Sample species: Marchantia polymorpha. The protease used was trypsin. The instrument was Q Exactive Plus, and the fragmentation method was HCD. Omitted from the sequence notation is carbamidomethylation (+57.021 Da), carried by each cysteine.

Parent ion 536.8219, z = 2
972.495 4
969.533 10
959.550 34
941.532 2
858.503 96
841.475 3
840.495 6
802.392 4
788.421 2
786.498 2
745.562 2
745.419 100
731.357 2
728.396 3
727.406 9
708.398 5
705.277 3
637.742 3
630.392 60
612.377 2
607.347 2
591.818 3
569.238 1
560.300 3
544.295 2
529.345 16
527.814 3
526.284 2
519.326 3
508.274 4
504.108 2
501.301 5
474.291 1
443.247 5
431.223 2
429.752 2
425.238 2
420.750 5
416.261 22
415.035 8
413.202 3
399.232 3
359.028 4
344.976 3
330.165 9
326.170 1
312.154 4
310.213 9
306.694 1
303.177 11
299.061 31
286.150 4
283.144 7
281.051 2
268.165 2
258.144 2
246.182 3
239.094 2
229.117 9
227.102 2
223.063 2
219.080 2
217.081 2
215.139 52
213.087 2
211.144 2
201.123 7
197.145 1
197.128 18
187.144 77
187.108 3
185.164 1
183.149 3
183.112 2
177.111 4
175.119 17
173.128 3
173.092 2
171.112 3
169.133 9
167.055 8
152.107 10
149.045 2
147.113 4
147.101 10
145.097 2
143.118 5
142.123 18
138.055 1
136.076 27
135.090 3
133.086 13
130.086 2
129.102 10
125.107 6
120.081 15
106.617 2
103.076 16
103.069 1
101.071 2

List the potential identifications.
LTIDTLLQR
Confidence in the match: 0.99

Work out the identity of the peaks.
imm(Q) 101.071
y1 175.119
a2 187.144
b2-H2O 197.128
int. ID-CO 201.123
b2 215.139
int. DT 217.081
int. ID 229.117
y2-NH3 286.150
y2 303.177
y5-H2O++ 306.694
b3-H2O 310.213
int. TID-H2O 312.154
int. TID 330.165
y3-NH3 399.232
y3 416.261
y7-H2O++ 420.750
b4-H2O 425.238
y7++ 429.752
b4 443.247
b5-H2O 526.284
prec-H2O++ 527.814
y4 529.345
b5 544.295
y5-H2O 612.377
y5 630.392
y6-H2O 727.406
y6-NH3 728.396
y6 745.419
y7-H2O 840.495
y7-NH3 841.475
y7 858.503
y8-H2O 941.532
y8 959.550